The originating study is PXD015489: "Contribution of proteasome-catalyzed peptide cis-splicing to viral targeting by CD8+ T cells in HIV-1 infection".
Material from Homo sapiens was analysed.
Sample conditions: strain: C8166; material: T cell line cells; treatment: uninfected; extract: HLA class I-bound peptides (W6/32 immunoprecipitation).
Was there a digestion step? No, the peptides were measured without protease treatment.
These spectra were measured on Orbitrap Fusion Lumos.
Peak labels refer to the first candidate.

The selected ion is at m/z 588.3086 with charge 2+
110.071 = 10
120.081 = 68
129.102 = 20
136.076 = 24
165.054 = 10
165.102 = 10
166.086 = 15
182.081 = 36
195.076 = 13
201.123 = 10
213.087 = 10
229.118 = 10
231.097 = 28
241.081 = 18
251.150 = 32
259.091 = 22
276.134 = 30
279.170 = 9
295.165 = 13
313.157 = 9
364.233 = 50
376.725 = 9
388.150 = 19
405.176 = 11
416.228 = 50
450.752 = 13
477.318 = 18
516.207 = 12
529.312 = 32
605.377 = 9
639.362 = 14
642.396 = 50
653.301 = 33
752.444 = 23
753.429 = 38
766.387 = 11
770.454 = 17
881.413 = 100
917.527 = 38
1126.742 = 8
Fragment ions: 166.086: y1 | 279.170: y2 | 416.228: y3 | 529.312: y4 | 642.396: y5 | 770.454: y6 | 917.527: y7 | 259.091: b2 | 753.429: y6-NH3 | 450.752: y7-NH3^2 | 241.081: b2-H2O | 388.150: b3-H2O | 516.207: b4-H2O | 231.097: a2 | 251.150: int LH | 276.134: int FQ | 364.233: int LLH | 405.176: int EFQ | 477.318: int LLHI | 110.071: imm H | 120.081: imm F
First choice: EEFQLLHIF
Estimated confidence: almost certain
Alternative assignments: nothing close
Mods: none
Calculated mass: 1174.6023 Da
Intensity explained: 61%
Cleavages seen: 7 of 8
Source protein: NLR family member X1 (NLRX1, Q86UT6)
Stretches of unproven order: none